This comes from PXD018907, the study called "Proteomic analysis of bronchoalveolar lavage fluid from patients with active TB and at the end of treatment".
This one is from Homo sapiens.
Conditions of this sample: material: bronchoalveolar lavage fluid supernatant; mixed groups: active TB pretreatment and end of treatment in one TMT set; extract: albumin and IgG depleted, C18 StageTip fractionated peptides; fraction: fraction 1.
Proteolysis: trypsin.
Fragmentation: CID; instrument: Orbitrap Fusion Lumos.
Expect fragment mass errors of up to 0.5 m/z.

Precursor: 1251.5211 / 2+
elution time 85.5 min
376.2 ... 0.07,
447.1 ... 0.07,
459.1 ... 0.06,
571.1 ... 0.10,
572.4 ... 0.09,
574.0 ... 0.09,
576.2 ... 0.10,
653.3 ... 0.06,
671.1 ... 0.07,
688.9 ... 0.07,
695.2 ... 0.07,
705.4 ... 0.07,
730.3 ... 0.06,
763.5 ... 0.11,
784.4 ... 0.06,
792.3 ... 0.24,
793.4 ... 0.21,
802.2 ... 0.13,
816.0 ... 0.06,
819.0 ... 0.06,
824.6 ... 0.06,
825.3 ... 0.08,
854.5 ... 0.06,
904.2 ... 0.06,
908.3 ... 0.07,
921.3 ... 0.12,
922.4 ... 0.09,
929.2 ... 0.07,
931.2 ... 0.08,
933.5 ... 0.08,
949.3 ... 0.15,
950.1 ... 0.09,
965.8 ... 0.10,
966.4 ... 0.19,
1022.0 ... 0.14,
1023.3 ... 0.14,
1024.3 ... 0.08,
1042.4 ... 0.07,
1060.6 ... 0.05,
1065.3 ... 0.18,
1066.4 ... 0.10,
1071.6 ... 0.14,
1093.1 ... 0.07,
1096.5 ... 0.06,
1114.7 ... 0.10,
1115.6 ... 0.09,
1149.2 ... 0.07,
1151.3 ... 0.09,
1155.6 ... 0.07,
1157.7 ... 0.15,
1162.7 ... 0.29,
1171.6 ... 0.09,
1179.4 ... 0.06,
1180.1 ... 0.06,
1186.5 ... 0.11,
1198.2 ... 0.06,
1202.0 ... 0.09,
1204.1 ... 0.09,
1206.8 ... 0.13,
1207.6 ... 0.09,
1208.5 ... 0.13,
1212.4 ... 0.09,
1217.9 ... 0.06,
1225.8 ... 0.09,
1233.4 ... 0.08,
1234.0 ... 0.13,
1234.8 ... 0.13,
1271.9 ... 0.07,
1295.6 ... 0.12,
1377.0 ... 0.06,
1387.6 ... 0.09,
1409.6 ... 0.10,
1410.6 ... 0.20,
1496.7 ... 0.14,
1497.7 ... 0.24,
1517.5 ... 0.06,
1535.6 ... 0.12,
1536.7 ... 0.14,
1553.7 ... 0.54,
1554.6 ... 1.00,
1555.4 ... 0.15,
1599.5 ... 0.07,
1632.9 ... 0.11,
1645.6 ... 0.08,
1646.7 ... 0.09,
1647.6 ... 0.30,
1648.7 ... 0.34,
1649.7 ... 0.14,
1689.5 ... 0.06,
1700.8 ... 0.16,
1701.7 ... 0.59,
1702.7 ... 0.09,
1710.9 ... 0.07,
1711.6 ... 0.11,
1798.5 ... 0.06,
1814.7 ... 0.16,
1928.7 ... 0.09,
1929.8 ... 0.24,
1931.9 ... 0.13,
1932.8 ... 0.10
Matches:
1) DDDDIDLFGSDDEEESEEAK[TMT6plex] (0.99)
Modifications: a TMT 6/10/11-plex tag on K20; Molecular formula: C99[13C]4H153N22[15N]O49; Calculated monoisotopic mass: 2501.0292 Da; Precursor mass error: -0.6 ppm; Matched intensity: 17%; Backbone bonds with an ion: 9 of 19; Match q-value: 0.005; From protein: Elongation factor 1-beta (EEF1B2, P24534); Organism: Homo sapiens; Measured neutral mass: 2501.028 Da; Order taken from the database: D1-L7, D12-E15, E18-A19
Peak identities: y1 376.2 | y3 576.2 | y4 705.4 | y5 792.3 | y10 1409.6 | y11 1496.7 | y12 1553.7 | y13 1700.8 | b8 949.3 | b11 1208.5 | y12-NH3 1536.7 | b6-H2O 671.1 | b7-H2O 784.4 | a8 or y6 921.3